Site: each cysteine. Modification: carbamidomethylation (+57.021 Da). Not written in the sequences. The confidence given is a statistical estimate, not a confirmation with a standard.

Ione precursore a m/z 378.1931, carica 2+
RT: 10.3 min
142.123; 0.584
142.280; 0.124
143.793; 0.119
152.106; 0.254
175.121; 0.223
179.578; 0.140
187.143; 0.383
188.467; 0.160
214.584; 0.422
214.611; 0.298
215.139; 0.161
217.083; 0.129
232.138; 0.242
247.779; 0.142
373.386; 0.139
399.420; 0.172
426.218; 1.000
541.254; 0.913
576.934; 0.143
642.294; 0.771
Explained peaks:
y1: 175.121
y2: 232.138
y4: 426.218
y5: 541.254
y6: 642.294
b2: 215.139
a2: 187.143
int. TD: 217.083
Suggested sequence: LTDGHGR 0.98
PTMs: none; Chemical formula: C30H50N12O11; Theoretical neutral mass: 754.3722 Da; Share of listed intensity explained: 59%; Bond coverage: 5 of 6; Source protein: Chaperone protein ClpB (clpB, P9WPD1); Residues: 701-707; Species: Mycobacterium tuberculosis; Neutral mass: 754.372 Da; Stretches of unproven order: G4-H5

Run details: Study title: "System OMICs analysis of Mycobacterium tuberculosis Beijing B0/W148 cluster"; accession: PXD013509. The analysed material came from Mycobacterium tuberculosis. Cells grown statically in Middlebrook 7H9 with OADC, bead-beating lysis, SDS/DTT, 1D SDS-PAGE, in-gel trypsin digestion (fractionated or total load), C18 cleanup; nano-LC C18 with Q Exactive HF, data-dependent top-25 HCD. Conditions of this sample: material: cells; medium: Middlebrook 7H9 with OADC; extract: whole-cell lysate, in-gel trypsin digest. Digested with trypsin.